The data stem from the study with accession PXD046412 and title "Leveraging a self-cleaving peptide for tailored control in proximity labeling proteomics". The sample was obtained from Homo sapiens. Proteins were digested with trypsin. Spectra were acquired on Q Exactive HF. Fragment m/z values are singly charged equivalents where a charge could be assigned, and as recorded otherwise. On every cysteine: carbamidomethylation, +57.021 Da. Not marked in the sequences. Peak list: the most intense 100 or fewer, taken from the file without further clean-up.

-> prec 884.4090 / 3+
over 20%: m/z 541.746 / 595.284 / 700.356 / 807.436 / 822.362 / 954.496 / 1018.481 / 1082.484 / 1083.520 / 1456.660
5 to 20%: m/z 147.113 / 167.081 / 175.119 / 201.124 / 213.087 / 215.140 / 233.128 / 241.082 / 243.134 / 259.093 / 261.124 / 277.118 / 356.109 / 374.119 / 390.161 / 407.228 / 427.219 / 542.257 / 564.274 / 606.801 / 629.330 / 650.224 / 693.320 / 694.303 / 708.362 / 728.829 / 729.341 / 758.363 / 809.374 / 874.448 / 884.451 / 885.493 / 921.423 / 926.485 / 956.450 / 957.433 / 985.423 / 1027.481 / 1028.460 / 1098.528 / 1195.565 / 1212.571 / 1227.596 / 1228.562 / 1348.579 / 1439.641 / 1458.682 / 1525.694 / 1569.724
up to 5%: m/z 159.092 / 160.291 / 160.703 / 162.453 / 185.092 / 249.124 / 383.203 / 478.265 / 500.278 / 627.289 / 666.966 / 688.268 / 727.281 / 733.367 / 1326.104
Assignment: PERPDLVFEEEDLPYEEEIM[+15.9949]R 99%
Formula: C116H175N27O42S; Calculated mass: 2650.2109 Da; Precursor error: -2.1 ppm; Matched intensity: 65%; Protein match: Pre-mRNA-splicing factor SYF1 (XAB2, Q9HCS7); Location: 10-30; Measured neutral mass: 2650.205 Da; Order not fixed by the main ion series: P1-R3, P4-D5, E11-D12, E18-M20
Peak assignments:
y1 175.119
y4 564.274
y5 693.320
y6 822.362
y7 985.423
y8 1082.484
y8++ 541.746
y9 1195.565
y11 1439.641
b3 383.203
b5 595.284
b6 708.362
b7 807.436
b8 954.496
b10 1212.571
b10++ 606.801
b12 1456.660
b12++ 728.829
b13 1569.724
y4-CH4SO 500.278
y6-CH4SO 758.363
y8-CH4SO 1018.481
prec++ 1326.104
internal PD-CO 185.092
internal PD 213.087
internal EI-CO 215.140
internal PY-CO 233.128
internal EE-H2O 241.082
internal EI 243.134
internal FE-CO 249.124
internal EE 259.093
internal PY 261.124
internal FE 277.118
internal EED-H2O 356.109
internal EED 374.119